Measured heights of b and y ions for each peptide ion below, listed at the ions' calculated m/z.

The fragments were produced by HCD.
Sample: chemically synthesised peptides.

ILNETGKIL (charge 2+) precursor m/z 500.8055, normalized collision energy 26
132.102	18	y1
227.175	45	b2
245.186	7	y2
341.218	10	b3
373.281	2	y3
378.716	5	b7²⁺
387.721	6	y7²⁺
430.302	10	y4
435.258	5	b8²⁺
444.263	7	y8²⁺
470.261	5	b4
531.350	20	y5
571.309	2	b5
628.330	2	b6
660.393	15	y6
756.425	25	b7
774.436	100	y7
869.509	21	b8
887.520	26	y8

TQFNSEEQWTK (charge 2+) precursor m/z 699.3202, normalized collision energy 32
147.113	12	y1
230.114	100	b2
248.160	16	y2
377.182	6	b3
434.240	21	y3
562.298	11	y4
691.341	13	y5
820.384	10	y6
907.416	18	y7
1021.458	10	y8
1168.527	19	y9

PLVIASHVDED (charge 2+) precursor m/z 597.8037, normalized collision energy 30
134.045	2	y1
211.144	100	b2
263.087	13	y2
310.213	43	b3
359.716	12	b7²⁺
378.114	2	y3
423.297	5	b4
466.764	9	b9²⁺
494.334	3	b5
531.285	7	b10²⁺
614.242	10	y5
701.274	19	y6
718.425	7	b7
772.311	26	y7
817.493	3	b8
885.395	44	y8
932.520	22	b9
984.463	57	y9
1061.563	3	b10
1097.547	13	y10

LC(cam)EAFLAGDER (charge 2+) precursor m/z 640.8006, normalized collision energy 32
175.119	16	y1
274.122	50	b2
304.162	75	y2
403.165	21	b3
419.188	3	y3
474.202	12	b4
476.210	26	y4
547.247	55	y5
584.259	4	y10²⁺
621.270	5	b5
660.331	63	y6
807.400	71	y7
878.437	70	y8
1007.479	100	y9
1167.510	11	y10

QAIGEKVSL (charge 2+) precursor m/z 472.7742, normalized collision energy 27
132.102	25	y1
200.103	30	b2
219.134	55	y2
313.187	17	b3
316.684	1	y6²⁺
318.202	3	y3
370.208	6	b4
373.226	21	y7²⁺
407.227	17	b8²⁺
446.297	25	y4
499.251	2	b5
575.340	13	y5
627.346	2	b6
632.361	100	y6
726.414	5	b7
745.445	45	y7
813.446	4	b8
816.483	9	y8

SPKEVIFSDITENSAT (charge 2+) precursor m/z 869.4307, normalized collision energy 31
120.066	13	y1
185.092	14	b2
191.103	15	y2
278.135	5	y3
313.187	21	b3
392.178	9	y4
442.230	41	b4
502.258	23	b9²⁺
521.220	6	y5
541.298	78	b5
558.800	6	b10²⁺
609.324	18	b11²⁺
622.268	8	y6
654.382	100	b6
673.846	6	b12²⁺
730.867	6	b13²⁺
735.352	2	y7
774.383	18	b14²⁺
801.451	50	b7
888.483	16	b8
937.411	2	y9
1003.509	44	b9
1084.479	2	y10
1116.594	36	b10
1217.641	15	b11
1346.684	13	b12
1460.727	5	b13

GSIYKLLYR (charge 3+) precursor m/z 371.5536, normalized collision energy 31
145.061	11	b2
175.119	21	y1
258.145	2	b3
338.182	26	y2
346.726	16	y5²⁺
428.258	14	y6²⁺
451.266	43	y3
484.800	2	y7²⁺
564.350	100	y4
662.387	2	b6
692.445	37	y5
855.509	14	y6

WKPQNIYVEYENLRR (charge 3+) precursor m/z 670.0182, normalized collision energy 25
175.119	1	y1
315.182	7	b2
734.881	2	y11²⁺
798.910	2	y12²⁺
839.417	2	b13²⁺
847.436	100	y13²⁺

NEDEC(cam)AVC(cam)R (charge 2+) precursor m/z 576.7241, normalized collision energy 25
175.119	9	y1
244.093	53	b2
333.147	2	y5²⁺
335.150	36	y2
359.120	14	b3
397.668	2	y6²⁺
434.218	22	y3
455.181	2	y7²⁺
488.162	13	b4
505.255	29	y4
519.703	6	y8²⁺
648.193	3	b5
665.286	42	y5
719.230	4	b6
794.328	29	y6
818.299	3	b7
909.355	100	y7
978.329	1	b8
1038.398	3	y8

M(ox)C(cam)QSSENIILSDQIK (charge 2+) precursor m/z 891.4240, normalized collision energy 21
147.113	18	y1
260.197	14	y2
308.073	58	b2
388.255	16	y3
436.132	49	b3
503.282	26	y4
523.164	26	b4
590.314	87	y5
610.196	11	b5
703.398	100	y6
739.239	17	b6
816.483	86	y7
929.567	21	y8
966.366	60	b8
1043.609	26	y9
1079.450	57	b9
1172.652	18	y10
1192.534	44	b10
1259.684	32	y11
1279.566	12	b11
1346.716	55	y12
1474.775	27	y13
1522.651	11	b13

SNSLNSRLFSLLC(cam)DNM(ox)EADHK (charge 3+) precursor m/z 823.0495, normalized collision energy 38
147.113	23	y1
202.082	79	b2
284.172	100	y2
289.114	32	b3
399.199	21	y3
470.236	29	y4
553.783	5	b10²⁺
599.278	15	y5
759.374	30	b7
860.357	6	y7
872.458	12	b8
1019.527	14	b9
1106.559	49	b10
1135.414	16	y9
1219.643	26	b11
1248.498	8	y10
1332.727	11	b12

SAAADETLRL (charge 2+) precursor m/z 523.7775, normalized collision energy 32
159.076	79	b2
230.114	51	b3
288.203	9	y2
301.151	5	b4
401.287	8	y3
502.335	26	y4
631.377	46	y5
746.404	100	y6
817.441	91	y7
888.479	92	y8
959.516	3	y9

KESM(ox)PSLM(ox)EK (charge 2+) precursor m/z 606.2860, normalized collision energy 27
147.113	30	y1
258.145	40	b2
276.155	30	y2
423.191	20	y3
492.212	30	b4
589.265	20	b5
720.360	100	y6
789.381	20	b7
867.395	10	y7
936.417	20	b8
954.427	80	y8
1065.459	30	b9
1083.470	60	y9

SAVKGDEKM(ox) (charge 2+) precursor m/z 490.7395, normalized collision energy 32
159.076	34	b2
166.053	100	y1
258.145	13	b3
294.148	13	y2
362.171	27	y6²⁺
411.705	13	y7²⁺
423.191	18	y3
447.223	8	y8²⁺
558.288	51	b6
595.239	56	y5
687.331	11	b7
723.334	44	y6
815.426	16	b8
822.403	13	y7